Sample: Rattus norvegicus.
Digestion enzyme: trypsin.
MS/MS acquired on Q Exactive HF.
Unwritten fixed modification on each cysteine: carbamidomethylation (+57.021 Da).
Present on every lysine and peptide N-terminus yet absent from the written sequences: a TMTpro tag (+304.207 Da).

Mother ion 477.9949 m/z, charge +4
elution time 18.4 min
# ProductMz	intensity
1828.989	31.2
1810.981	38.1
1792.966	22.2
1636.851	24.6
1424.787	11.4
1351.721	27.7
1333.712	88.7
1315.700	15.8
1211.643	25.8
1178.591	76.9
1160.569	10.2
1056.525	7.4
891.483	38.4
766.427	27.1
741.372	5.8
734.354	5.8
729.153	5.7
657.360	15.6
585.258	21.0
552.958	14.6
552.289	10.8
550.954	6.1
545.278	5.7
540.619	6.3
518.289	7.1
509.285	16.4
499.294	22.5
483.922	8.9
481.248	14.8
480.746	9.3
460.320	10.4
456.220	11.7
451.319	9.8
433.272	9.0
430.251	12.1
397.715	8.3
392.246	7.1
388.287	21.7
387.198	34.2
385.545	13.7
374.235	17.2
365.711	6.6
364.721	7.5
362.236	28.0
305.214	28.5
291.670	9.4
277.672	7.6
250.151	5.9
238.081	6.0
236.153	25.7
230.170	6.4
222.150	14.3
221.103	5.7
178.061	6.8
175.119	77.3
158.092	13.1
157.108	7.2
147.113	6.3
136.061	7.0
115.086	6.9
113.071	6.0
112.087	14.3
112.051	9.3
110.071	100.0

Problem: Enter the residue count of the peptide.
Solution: A total of 11 residues.

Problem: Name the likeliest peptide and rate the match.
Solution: GHTGHKES[Phospho]PDR
Probability correct: 99%
Next best: n/a

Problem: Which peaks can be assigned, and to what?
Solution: 110.071: immonium H; 112.087: immonium R-NH3; 157.108: y1-H2O; 158.092: y1-NH3; 175.119: y1; 250.151: b2²⁺; 291.670: b3-H2O²⁺; 305.214: whole tag; 362.236: b1; 387.198: y3; 397.715: b5²⁺; 456.220: y4-H3PO4; 499.294: b2; 509.285: y6-H3PO4²⁺; 585.258: y5-H3PO4; 657.360: b4; 1211.643: y8-H3PO4; 1424.787: b8-H3PO4

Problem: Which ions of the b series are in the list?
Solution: b1, b2, b4 and b5.